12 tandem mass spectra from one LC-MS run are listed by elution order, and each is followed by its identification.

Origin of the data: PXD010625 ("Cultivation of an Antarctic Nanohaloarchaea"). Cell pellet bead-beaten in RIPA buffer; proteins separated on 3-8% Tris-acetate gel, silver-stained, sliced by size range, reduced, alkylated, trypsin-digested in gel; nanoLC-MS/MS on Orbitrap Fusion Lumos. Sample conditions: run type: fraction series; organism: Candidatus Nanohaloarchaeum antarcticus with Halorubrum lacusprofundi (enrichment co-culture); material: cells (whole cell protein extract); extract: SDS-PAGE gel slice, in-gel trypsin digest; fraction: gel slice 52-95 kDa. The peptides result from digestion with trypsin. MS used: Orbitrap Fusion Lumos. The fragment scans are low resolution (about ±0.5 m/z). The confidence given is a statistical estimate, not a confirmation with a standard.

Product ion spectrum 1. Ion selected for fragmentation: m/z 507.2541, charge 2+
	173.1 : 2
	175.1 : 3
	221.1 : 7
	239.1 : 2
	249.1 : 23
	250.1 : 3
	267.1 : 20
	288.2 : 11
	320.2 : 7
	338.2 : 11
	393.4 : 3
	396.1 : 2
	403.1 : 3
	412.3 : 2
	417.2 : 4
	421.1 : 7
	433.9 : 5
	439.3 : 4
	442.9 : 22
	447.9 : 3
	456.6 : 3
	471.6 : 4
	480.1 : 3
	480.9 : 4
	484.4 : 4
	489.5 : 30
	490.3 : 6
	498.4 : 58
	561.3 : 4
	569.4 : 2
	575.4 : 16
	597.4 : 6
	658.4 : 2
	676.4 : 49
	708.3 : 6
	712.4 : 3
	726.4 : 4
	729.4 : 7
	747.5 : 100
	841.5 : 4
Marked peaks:
mz,ion
175.1,y1 +R
288.2,y2 +I
417.2,y3 +E
575.4,y5 +SA
676.4,y6 +T
747.5,y7 +A
442.9,y8++ +H
267.1,b2 +EH
338.2,b3 +A
439.3,b4 +T
597.4,b6 +SA
726.4,b7 +E
658.4,y6-H2O
729.4,y7-H2O
249.1,b2-H2O
320.2,b3-H2O
421.1,b4-H2O
708.3,b7-H2O
239.1,a2
498.4,parent-H2O++
Top hit: EHATSAEIR - near certain
PTMs: none
Theoretical neutral mass: 1012.4938 Da
Share of listed intensity explained: 79%
Order taken from the database: S5-A6

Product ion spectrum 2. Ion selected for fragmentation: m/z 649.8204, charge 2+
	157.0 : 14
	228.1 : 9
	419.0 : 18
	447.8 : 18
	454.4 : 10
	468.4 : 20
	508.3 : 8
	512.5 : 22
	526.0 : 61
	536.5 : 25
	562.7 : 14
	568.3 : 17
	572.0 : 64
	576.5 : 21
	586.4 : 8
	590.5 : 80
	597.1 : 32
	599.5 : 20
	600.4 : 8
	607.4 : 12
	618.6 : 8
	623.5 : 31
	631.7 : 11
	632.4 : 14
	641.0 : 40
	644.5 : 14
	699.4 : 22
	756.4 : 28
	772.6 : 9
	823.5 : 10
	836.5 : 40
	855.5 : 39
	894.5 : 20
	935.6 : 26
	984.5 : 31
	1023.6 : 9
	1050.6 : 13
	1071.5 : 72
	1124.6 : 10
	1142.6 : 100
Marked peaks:
mz,ion
756.4,y6
855.5,y7 +V
984.5,y8 +E
1071.5,y9 +S
536.5,y9++
1142.6,y10 +A
572.0,y10++
157.0,b2 +GV
228.1,b3 +A
699.4,b7
836.5,b8 +H
419.0,b8++
935.6,b9 +V
468.4,b9++
1050.6,b10 +D
526.0,b10++
590.5,b11++ +E
1124.6,y10-H2O
641.0,parent-H2O++
Top hit: GVASEVRHVDET - near certain
PTMs: none
Theoretical neutral mass: 1297.6262 Da
Share of listed intensity explained: 69%
Order taken from the database: G1-V2

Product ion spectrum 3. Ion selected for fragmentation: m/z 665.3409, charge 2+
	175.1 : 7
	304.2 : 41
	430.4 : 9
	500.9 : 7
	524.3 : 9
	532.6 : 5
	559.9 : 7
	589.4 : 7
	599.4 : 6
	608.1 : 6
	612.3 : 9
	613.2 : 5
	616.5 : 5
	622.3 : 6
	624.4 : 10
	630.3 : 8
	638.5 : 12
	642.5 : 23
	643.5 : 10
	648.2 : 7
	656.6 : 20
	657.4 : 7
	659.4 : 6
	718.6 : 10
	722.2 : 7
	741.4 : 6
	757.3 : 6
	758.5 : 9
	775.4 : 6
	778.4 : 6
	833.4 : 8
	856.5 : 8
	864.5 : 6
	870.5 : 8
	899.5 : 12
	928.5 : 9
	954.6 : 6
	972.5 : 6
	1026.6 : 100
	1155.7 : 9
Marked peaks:
mz,ion
175.1,y1 +R
304.2,y2 +E
589.4,y5 +IGD
833.4,y7 +DE
612.3,b6
741.4,b7 +E
1026.6,b10 +IGD
1155.7,b11 +E
972.5,y8-NH3
656.6,parent-H2O++
Top hit: VAAVRDEIGDER - very likely
PTMs: none
Theoretical neutral mass: 1328.6684 Da
Share of listed intensity explained: 47%
Order taken from the database: V1-R5, I8-D10

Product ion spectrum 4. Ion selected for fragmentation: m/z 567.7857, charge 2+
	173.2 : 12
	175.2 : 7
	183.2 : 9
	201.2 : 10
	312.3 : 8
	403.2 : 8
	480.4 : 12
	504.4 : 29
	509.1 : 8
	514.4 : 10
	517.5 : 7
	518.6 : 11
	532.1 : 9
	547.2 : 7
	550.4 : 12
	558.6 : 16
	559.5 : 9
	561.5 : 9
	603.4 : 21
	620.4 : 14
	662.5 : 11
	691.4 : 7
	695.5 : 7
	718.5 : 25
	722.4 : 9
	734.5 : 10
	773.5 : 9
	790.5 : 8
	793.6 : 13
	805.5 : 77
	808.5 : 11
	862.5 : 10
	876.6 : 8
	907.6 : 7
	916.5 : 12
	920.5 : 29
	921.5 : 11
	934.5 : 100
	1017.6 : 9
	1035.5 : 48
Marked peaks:
mz,ion
175.2,y1 +R
403.2,y3 +ID
504.4,y4 +T
603.4,y5 +V
718.5,y6 +D
805.5,y7 +S
934.5,y8 +E
1035.5,y9 +T
518.6,y9++
201.2,b2 +VT
532.1,b5 +ESD
916.5,y8-H2O
1017.6,y9-H2O
183.2,b2-H2O
312.3,b3-H2O
173.2,a2
Top hit: VTESDVTIDR - near certain
PTMs: none
Theoretical neutral mass: 1133.5564 Da
Share of listed intensity explained: 61%
Order taken from the database: I8-D9

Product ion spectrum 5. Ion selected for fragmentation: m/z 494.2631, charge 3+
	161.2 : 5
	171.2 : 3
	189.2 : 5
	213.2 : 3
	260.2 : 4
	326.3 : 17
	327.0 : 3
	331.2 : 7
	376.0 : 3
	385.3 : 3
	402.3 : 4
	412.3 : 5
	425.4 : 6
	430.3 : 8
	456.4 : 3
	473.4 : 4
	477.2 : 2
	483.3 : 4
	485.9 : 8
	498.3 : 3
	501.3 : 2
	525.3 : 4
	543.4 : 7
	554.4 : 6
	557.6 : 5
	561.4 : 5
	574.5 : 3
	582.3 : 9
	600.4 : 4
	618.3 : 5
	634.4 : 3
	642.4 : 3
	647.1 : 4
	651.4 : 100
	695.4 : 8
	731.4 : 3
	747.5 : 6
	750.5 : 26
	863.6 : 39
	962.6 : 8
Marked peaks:
mz,ion
425.4,y3 +HLR
213.2,y3++
554.4,y4 +E
651.4,y5 +P
326.3,y5++
750.5,y6 +V
863.6,y7 +L
962.6,y8 +V
647.1,y12++
189.2,b2 +ST
618.3,b7
731.4,b8 +L
634.4,y5-NH3
171.2,b2-H2O
430.3,b5-H2O
501.3,b6-H2O
161.2,a2
Top hit: STSGDAVLVPEHLR - near certain
PTMs: none
Theoretical neutral mass: 1479.7682 Da
Share of listed intensity explained: 71%
Order taken from the database: S1-T2, S3-A6, H12-R14

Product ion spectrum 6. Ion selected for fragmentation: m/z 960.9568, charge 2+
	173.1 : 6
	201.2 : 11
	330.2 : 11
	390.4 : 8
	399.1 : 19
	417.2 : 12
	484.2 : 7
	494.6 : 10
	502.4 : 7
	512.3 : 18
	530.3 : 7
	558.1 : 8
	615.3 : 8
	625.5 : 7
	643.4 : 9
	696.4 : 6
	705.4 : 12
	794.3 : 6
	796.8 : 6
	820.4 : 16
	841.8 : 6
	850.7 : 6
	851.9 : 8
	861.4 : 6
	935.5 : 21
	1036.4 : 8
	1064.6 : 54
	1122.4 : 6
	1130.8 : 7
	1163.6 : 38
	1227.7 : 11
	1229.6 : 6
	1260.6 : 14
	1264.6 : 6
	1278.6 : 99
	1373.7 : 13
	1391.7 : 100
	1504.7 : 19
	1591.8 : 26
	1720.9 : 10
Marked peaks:
mz,ion
390.4,y3 +KSR
705.4,y6 +EAD
820.4,y7 +D
935.5,y8 +D
1064.6,y9 +E
1163.6,y10 +V
1278.6,y11 +D
1391.7,y12 +L
696.4,y12++
1504.7,y13 +I
1591.8,y14 +S
1720.9,y15 +E
201.2,b2 +SL
330.2,b3 +E
417.2,b4 +S
530.3,b5 +I
643.4,b6 +L
1260.6,y11-H2O
1373.7,y12-H2O
851.9,y15-H2O++
399.1,b4-H2O
512.3,b5-H2O
625.5,b6-H2O
173.1,a2
502.4,a5
615.3,a6
Top hit: SLESILDVEDDEADKSR - near certain
PTMs: none
Theoretical neutral mass: 1919.8960 Da
Share of listed intensity explained: 85%
Order taken from the database: S1-L2, E12-D14, K15-R17

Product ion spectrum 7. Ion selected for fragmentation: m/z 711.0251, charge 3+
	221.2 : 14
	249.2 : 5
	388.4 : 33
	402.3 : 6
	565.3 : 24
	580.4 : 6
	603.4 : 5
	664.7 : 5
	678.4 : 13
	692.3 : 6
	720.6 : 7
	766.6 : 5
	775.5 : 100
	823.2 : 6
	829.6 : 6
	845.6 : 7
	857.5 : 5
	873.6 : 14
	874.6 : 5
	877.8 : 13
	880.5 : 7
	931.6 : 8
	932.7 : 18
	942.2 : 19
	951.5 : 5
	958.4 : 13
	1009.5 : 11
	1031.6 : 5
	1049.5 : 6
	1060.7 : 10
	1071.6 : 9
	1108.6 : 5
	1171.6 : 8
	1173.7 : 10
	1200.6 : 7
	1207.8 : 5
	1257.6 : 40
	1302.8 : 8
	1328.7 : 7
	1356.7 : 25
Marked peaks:
mz,ion
402.3,y3 +VQR
565.3,y4 +Y
678.4,y5 +L
775.5,y6 +P
388.4,y6++
931.6,y8 +GV
1060.7,y9 +E
1173.7,y10 +L
1302.8,y11 +E
720.6,y12++ +H
877.8,y15++ +GWA
942.2,y16++ +E
249.2,b2 +TF
692.3,b6
829.6,b7 +H
958.4,b8 +E
1071.6,b9 +L
1200.6,b10 +E
1257.6,b11 +G
1356.7,b12 +V
857.5,y7-NH3
603.4,b5-H2O
221.2,a2
Top hit: TFEGWAHELEGVPLYVQR - near certain
PTMs: none
Theoretical neutral mass: 2130.0534 Da
Share of listed intensity explained: 76%
Order taken from the database: T1-F2, G4-A6, V16-R18

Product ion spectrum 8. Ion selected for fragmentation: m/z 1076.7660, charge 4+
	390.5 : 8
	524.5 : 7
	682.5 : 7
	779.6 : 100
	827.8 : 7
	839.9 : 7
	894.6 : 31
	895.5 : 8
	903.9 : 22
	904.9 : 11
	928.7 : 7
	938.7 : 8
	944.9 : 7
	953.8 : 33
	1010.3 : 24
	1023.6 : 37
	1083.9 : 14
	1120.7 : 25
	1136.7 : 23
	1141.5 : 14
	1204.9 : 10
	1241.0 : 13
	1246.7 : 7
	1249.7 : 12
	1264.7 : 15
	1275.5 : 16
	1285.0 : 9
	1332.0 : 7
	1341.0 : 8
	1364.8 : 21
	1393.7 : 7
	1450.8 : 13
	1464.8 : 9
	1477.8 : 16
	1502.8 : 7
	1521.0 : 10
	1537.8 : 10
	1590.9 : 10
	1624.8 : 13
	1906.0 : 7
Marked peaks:
mz,ion
524.5,y4
682.5,y6 +GT
779.6,y7 +P
390.5,y7++
894.6,y8 +D
1023.6,y9 +E
1136.7,y10 +L
1264.7,y11 +Q
1393.7,y12 +E
1450.8,y13 +G
1537.8,y14 +S
1624.8,y15 +S
1249.7,y23++
1464.8,b12
839.9,b14++ +LT
903.9,b15++ +Q
1906.0,b16 +V
953.8,b16++
1010.3,b17++ +L
1083.9,b18++ +F
1141.5,b19++ +D
1204.9,b20++ +Q
827.8,b21+++ +A
1341.0,b23++ +SL
1521.0,b27++
1246.7,y11-H2O
1275.5,b22-H2O++
1332.0,b23-H2O++
1241.0,b21++ or y23-H2O++
895.5,y8 iso1
Top hit: LEKEQSEDRFSDLTQVLFDQASLSSGEQLEDPGTYVSR - near certain
PTMs: none
Theoretical neutral mass: 4303.0404 Da
Share of listed intensity explained: 81%
Order taken from the database: L1-D12, L13-T14, S22-L23, G33-T34, Y35-R38

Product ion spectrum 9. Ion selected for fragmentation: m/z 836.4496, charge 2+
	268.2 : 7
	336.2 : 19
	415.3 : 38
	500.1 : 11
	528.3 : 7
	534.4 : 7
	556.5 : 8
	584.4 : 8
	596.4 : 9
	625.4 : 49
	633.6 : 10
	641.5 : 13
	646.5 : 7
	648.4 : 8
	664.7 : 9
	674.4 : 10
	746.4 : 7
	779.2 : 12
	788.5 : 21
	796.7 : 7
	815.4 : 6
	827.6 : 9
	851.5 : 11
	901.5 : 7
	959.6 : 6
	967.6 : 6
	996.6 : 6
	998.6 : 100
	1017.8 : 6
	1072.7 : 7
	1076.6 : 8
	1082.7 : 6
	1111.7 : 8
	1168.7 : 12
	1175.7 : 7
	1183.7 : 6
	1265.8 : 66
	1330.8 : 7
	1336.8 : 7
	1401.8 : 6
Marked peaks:
mz,ion
415.3,y5
528.3,y6 +L
625.4,y7 +P
788.5,y8 +Y
901.5,y9 +L
998.6,y10 +P
500.1,y10++
1111.7,y11 +L
556.5,y11++
1168.7,y12 +G
1265.8,y13 +P
633.6,y13++
336.2,b3 +GMF
674.4,b7
646.5,a7
827.6,parent-H2O++
Top hit: GMFAPGLPLYPLPGGGK - near certain
PTMs: none
Theoretical neutral mass: 1670.8854 Da
Share of listed intensity explained: 68%
Order taken from the database: G1-F3, P13-K17

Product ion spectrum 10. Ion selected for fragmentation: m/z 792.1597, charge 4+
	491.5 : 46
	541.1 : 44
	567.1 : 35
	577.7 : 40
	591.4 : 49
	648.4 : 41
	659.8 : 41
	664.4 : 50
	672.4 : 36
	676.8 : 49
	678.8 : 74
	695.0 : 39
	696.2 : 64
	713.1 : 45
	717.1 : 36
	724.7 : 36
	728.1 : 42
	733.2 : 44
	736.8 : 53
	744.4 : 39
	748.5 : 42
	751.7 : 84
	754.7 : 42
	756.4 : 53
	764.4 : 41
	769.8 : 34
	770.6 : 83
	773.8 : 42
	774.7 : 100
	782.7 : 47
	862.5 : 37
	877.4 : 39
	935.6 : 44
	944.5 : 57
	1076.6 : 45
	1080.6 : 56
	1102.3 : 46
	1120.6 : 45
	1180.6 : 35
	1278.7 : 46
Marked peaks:
mz,ion
491.5,y5
877.4,y9
1120.6,y12 +GDA
944.5,y20++
862.5,b9
1080.6,b11 +FA
541.1,b11++
1278.7,b13 +VV
774.7,b16++ +PAT
1180.6,b25++
Top hit: ELPSHGAAVFAVVPATTGNLLGDAATLTGGSDR - very likely
PTMs: none
Theoretical neutral mass: 3164.6102 Da
Share of listed intensity explained: 26%
Order taken from the database: E1-V9, F10-A11, P14-T16, T17-L21, G22-A24, T26-T28, G29-R33

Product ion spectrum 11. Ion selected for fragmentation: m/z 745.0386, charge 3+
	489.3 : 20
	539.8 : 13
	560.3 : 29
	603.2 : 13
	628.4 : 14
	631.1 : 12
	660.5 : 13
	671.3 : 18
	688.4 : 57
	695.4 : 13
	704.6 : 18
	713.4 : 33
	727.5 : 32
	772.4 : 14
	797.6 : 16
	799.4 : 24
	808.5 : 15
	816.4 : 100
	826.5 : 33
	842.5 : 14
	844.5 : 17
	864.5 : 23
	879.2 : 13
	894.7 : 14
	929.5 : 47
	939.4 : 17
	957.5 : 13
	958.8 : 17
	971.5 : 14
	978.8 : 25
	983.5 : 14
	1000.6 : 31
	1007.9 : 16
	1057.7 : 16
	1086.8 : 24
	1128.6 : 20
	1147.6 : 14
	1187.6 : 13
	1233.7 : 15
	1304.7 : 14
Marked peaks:
mz,ion
489.3,y4
560.3,y5 +A
688.4,y6 +Q
816.4,y7 +Q
929.5,y8 +L
1000.6,y9 +A
1147.6,y10 +M(ox)
704.6,y12++ +ME
713.4,b7
826.5,b8 +I
957.5,b9 +M
1233.7,b11 +EM(ox)
1304.7,b12 +A
799.4,y7-NH3
983.5,y9-NH3
808.5,b8-H2O
695.4,b7-H2O or y12-H2O++
Top hit: IAGITEQIMEM(ox)ALQQANEAR - very likely; else IAGITEQIM(ox)EMALQQANEAR - long shot
The doubt is over which residue is modified.
PTMs: oxidation on M11
Theoretical neutral mass: 2232.0879 Da
Share of listed intensity explained: 56%
Order taken from the database: I1-Q7, N17-R20

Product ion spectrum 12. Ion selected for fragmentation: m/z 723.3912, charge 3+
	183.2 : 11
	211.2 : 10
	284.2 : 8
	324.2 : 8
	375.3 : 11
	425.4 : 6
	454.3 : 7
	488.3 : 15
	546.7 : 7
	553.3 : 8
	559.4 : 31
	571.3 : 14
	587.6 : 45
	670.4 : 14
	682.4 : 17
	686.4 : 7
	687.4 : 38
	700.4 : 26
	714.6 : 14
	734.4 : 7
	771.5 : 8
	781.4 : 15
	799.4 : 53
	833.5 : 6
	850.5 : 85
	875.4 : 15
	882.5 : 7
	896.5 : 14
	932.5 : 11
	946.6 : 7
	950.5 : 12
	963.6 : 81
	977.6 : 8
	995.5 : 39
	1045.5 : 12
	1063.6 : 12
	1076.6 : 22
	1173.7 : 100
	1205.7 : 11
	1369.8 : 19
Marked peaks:
mz,ion
375.3,y3 +AER
488.3,y4 +L
559.4,y5 +A
687.4,y6 +Q
850.5,y7 +Y
963.6,y8 +I
1076.6,y9 +I
1173.7,y10 +P
587.6,y10++
1369.8,y12 +PV
571.3,b5
700.4,b6 +E
799.4,b7 +V
896.5,b8 +P
995.5,b9 +V
546.7,b10++ +P
1205.7,b11 +I
670.4,y6-NH3
833.5,y7-NH3
946.6,y8-NH3
183.2,b2-H2O
425.4,b4-H2O
553.3,b5-H2O
682.4,b6-H2O
781.4,b7-H2O
977.6,b9-H2O
771.5,a7
Top hit: EALEQEVPVPIIYQALAER - near certain
PTMs: none
Theoretical neutral mass: 2167.1525 Da
Share of listed intensity explained: 85%
Order taken from the database: E1-Q5, A17-R19